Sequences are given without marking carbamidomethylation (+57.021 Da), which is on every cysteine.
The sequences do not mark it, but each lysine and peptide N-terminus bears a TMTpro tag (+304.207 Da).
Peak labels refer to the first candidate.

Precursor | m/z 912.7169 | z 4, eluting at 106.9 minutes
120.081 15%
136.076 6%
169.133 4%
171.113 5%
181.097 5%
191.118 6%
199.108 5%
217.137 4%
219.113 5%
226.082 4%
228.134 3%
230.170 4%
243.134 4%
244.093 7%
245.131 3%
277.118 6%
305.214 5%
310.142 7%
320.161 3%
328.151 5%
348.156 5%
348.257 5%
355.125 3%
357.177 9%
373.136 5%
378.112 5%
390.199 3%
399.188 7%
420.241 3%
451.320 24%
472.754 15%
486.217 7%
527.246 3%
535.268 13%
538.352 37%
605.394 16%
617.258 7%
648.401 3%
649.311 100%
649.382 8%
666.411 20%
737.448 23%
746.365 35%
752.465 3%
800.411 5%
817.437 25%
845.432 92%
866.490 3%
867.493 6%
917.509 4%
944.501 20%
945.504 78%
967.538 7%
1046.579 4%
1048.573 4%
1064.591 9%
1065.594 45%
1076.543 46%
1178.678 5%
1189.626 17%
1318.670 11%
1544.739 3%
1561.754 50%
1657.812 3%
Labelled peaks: y1 +K = 451.320, y2 +S = 538.352, y3 +Q = 666.411, y4 +A = 737.448, y5 +E = 866.490, y6 +T = 967.538, y7 +P = 1064.591, b1 +D = 420.241, b2 +D = 535.268, b3 +N = 649.311, b4 +P = 746.365, b5 +V = 845.432, b6 +V = 944.501, y3-H2O = 648.401, y3-NH3 = 649.382, y7-H2O = 1046.579, a5 = 817.437, int VA = 171.113, int PT-H2O = 181.097, int AF-CO = 191.118, int PT = 199.108, int ML-CO = 217.137, int AF = 219.113, int EN-H2O = 226.082, int GVA = 228.134, int LE = 243.134, int EN = 244.093, int ML = 245.131, int FE = 277.118, int PTE-H2O = 310.142, int YGV = 320.161, int PTE = 328.151, int AFE = 348.156, int ENE-H2O = 355.125, int LEN = 357.177, int ENE = 373.136, int FEL = 390.199, int PTEA = 399.188, int LENE = 486.217, int PTEAQ = 527.246, imm F = 120.081, imm Y = 136.076, tag ion = 305.214
Ranked matches:
* DDNPVVMLENELMYGVAFELPTEAQSK	99%
Modified residues: only the fixed ones
Molecular formula: C149[13C]14H257N33[15N]4O52S2
Precursor mass error: -0.3 ppm
Bond coverage: 13 of 26
Precursor neutral mass: 3646.838 Da

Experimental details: Source species: Rattus norvegicus. Experimental condition: material: hippocampus; time: young adult (8 weeks old at start); tmt mix: ethanol gavage and water gavage rats; fraction: 21. The enzyme used for digestion was trypsin. Run on Q Exactive HF.